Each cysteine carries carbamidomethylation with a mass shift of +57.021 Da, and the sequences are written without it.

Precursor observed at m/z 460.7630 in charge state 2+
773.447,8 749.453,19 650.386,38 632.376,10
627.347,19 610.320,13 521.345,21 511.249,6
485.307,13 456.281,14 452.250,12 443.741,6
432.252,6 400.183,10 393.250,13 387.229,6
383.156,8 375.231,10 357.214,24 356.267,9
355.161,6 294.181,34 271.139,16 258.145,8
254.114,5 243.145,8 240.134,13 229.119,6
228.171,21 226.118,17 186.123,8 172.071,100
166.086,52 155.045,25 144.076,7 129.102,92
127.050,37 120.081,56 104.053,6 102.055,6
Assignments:
y1 +F: 166.086
y2 +K: 294.181
y3 +V: 393.250
y4 +K: 521.345
y5 +E: 650.386
y6 +V: 749.453
y6 2+: 375.231
y7 2+ +N: 432.252
b2 +GN: 172.071
b3 +V: 271.139
b4 +E: 400.183
b6 +KV: 627.347
y5-H2O: 632.376
b2-NH3: 155.045
b3-NH3: 254.114
b4-NH3: 383.156
b5-NH3: 511.249
b6-NH3: 610.320
a2: 144.076
a3: 243.145
parent-NH3 2+: 452.250
internal KV: 228.171
internal VE: 229.119
internal EK-H2O: 240.134
internal EK: 258.145
internal KVK: 356.267
internal VEK: 357.214
internal VEKV: 456.281
internal EKVK: 485.307
Imm-E: 102.055
Imm-F: 120.081
Putative peptide: GNVEKVKF - confident
Modified residues: none; Molecular formula: C42H69N11O12; Monoisotopic mass: 919.5127 Da; Error: -1.4 ppm; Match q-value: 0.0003; Protein: Heterogeneous nuclear ribonucleoprotein L (HNRNPL, P14866); Species: Homo sapiens; Stretches of unproven order: none

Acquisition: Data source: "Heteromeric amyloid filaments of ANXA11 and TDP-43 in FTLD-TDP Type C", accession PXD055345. The sample comes from Homo sapiens. The sample: material: prefrontal cortex, sarkosyl-insoluble filament extract; clinical group: FTLD-TDP type C; extract: sarkosyl-insoluble, chymotrypsin digest; fraction: 1. The proteins had been digested by chymotrypsin. Tandem mass spectra were obtained on Q Exactive Plus by means of HCD fragmentation.